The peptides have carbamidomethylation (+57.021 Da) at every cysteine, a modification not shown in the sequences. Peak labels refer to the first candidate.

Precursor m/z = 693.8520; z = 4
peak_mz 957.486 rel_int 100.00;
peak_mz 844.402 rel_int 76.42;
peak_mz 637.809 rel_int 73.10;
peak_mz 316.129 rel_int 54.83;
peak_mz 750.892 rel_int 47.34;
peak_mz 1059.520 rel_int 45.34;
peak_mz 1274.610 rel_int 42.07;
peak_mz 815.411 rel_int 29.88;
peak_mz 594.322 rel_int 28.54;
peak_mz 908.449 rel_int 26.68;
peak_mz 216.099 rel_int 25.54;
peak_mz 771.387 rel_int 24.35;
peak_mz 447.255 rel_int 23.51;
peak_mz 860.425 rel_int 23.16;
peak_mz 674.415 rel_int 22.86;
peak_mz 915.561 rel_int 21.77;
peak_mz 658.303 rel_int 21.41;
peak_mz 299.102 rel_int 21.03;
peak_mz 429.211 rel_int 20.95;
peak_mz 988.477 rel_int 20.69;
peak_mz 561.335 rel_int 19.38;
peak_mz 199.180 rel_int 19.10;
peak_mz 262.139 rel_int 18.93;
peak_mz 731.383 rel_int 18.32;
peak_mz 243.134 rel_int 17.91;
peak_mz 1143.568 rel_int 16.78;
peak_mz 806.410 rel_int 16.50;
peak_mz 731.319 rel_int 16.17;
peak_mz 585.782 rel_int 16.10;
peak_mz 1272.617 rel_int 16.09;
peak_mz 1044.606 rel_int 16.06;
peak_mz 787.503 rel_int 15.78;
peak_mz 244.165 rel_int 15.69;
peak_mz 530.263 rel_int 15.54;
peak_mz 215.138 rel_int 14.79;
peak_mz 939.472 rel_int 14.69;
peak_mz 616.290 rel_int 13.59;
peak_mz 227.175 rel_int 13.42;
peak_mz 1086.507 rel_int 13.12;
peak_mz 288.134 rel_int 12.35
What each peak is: 262.139 y2, 447.255 y4, 594.322 y5, 731.383 y6, 860.425 y7, 988.477 y8, 1059.520 y9, 530.263 y9^2, 1274.610 y11, 637.809 y11^2, 750.892 y13^2, 815.411 y14^2, 908.449 y15^2, 616.290 b6, 731.319 b7, 844.402 b8, 957.486 b9, 1143.568 b10, 1272.617 b11, 585.782 y10-17^2, 806.410 y14-18^2, 939.472 b9-18, 199.180 internal LI-28, 215.138 internal EL-28, 216.099 internal SQ, 227.175 internal LI, 243.134 internal EL, 288.134 internal WE-28, 316.129 internal WE, 429.211 internal IWE
Hits:
* SVDGKEDLIWELLSQAQEHFGKDK 99%
Calculated mass: 2771.3766 Da | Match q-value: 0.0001 | Neutral mass: 2771.379 Da

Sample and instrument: Proteins were proteolysed with trypsin.